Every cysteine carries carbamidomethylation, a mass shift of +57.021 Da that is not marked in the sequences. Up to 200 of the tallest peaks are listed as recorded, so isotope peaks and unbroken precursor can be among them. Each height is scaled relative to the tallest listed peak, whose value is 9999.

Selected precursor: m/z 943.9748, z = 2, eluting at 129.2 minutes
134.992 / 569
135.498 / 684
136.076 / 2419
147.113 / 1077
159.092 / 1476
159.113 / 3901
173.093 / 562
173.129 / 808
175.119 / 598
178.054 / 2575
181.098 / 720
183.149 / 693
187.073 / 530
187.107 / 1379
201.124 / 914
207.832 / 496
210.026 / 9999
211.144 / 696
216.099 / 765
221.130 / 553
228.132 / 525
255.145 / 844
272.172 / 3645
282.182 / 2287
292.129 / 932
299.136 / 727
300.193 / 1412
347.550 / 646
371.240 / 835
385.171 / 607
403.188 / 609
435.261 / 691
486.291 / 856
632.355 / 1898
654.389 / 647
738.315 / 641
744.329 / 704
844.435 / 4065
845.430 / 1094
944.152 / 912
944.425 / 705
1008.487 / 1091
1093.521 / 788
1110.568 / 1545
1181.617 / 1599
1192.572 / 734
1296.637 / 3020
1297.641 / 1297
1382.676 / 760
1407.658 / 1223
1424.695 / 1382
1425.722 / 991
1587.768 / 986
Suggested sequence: VSLYQDAH[+15.9949]IPDNFVPR
Confidence: moderate
Fragment annotation: 175.119 (y1 +R) | 272.172 (y2 +P) | 371.240 (y3 +V) | 632.355 (y5 +NF) | 844.435 (y7 +PD) | 1110.568 (y9 +H[+15.9949]I) | 1181.617 (y10 +A) | 1296.637 (y11 +D) | 1424.695 (y12 +Q) | 1587.768 (y13 +Y) | 187.107 (b2 +VS) | 300.193 (b3 +L) | 255.145 (y2-NH3) | 1407.658 (y12-NH3) | 282.182 (b3-H2O) | 159.113 (a2) | 173.129 (int. SL-CO) | 183.149 (int. IP-CO) | 187.073 (int. DA) | 201.124 (int. SL) | 211.144 (int. IP) | 292.129 (int. YQ) | 136.076 (imm. Y) | 1297.641 (y11 isotope)

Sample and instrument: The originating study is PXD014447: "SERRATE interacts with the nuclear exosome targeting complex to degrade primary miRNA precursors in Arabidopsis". Sample species: Arabidopsis thaliana. Proteolysis: trypsin. Data acquired on Q Exactive.